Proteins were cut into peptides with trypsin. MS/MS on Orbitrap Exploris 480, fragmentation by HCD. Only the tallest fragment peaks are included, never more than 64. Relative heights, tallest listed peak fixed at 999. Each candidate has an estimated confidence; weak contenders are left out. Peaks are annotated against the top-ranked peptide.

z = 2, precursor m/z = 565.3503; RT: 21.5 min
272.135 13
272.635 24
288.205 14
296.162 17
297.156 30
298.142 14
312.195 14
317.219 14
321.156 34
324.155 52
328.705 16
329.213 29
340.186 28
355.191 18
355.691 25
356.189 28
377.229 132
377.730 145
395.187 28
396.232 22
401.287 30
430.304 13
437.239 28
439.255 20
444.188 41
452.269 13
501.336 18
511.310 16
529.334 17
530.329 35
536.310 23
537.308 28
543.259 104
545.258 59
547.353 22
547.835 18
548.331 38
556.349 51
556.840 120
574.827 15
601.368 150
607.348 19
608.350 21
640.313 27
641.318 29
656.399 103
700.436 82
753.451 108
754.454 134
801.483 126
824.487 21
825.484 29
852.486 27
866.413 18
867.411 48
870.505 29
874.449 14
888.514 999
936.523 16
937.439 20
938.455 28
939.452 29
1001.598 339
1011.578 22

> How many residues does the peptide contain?
10 residues.

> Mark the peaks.
288.21  y2 +IR
401.29  y3 +L
530.33  y4 +E
601.37  y5 +A
700.44  y6 +V
801.48  y7 +T
888.51  y8 +S
1001.60  y9 +I
529.33  b5
870.51  y8-H2O
312.20  b3-NH3
824.49  b8-H2O
501.34  a5
556.35  prec-H2O 2+
556.84  prec-NH3 2+

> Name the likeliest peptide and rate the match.
1. KISTVAELIR (prob. 99%)
Probably mixed in: VPAQM[+15.9949]PPEAPPELVAK [z=3] - y3 317.22, y4 430.30, b5 543.26, b6 640.31, y6 656.40, y7 753.45, b8 866.41, b9 937.44